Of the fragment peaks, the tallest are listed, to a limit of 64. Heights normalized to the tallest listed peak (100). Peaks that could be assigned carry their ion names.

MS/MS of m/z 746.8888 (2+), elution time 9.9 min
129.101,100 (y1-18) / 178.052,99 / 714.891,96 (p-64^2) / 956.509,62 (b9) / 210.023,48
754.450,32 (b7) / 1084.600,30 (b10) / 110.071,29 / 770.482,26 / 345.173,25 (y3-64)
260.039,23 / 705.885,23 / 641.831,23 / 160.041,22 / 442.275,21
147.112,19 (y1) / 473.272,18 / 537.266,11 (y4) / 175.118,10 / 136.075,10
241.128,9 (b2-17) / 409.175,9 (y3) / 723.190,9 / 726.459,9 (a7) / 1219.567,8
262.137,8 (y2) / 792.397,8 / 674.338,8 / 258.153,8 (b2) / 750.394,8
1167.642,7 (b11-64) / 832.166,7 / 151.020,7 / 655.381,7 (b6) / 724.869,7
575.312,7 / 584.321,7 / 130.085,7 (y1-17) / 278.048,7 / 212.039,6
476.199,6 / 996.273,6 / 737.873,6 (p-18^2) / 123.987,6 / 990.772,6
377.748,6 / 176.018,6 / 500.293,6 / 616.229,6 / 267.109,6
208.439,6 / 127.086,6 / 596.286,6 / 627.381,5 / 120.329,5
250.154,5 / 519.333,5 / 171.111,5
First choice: TRQGLVVSDKM[Oxidation]DK (0.99)
Calculated mass: 1491.7715 Da
Error: -5.7 ppm
Protein match: Small ribosomal subunit protein uS17 (rpsQ, Q9L0D1)
Precursor neutral mass: 1491.763 Da
Residues the ladder does not order: T1-R2, Q3-V6, S8-D9

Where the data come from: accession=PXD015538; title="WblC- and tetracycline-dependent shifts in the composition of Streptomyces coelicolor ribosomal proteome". The sample was taken from Streptomyces coelicolor A3(2). The sample: strain: A3(2); material: 70S ribosome fraction; genotype: wild type; treatment: untreated. Enzymatic digestion was performed using trypsin. Run on Q Exactive, fragmented with HCD.